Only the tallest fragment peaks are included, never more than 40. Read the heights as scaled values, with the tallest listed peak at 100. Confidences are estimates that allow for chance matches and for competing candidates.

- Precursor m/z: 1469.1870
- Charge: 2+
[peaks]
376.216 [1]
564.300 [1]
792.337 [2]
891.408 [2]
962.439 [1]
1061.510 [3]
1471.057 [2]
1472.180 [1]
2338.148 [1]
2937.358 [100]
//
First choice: TPVSYEDVAVSFTQEEWEYLTSTQK 90%
Modified residues: none | Matched intensity: 96% | Backbone bonds with an ion: 6 of 24 | From protein: Zinc finger protein 57 (Zfp57, Q8C6P8)
Fragment matches:
parent: 2937.358
b10: 1061.510
b8: 891.408
b7: 792.337
b9: 962.439
y5: 564.300
y3: 376.216

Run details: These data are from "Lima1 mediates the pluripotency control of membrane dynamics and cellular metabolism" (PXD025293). Organism(s): Mus musculus. Recorded for this sample: treatment: proximity-dependent biotinylation of Lima1 interactors; extract: anti-biotin antibody enrichment of biotinylated peptides. Enzymatic digestion was performed using trypsin. The mass spectrometer used for acquisition was timsTOF Pro. Note that fragments of known charge are reported as if singly charged.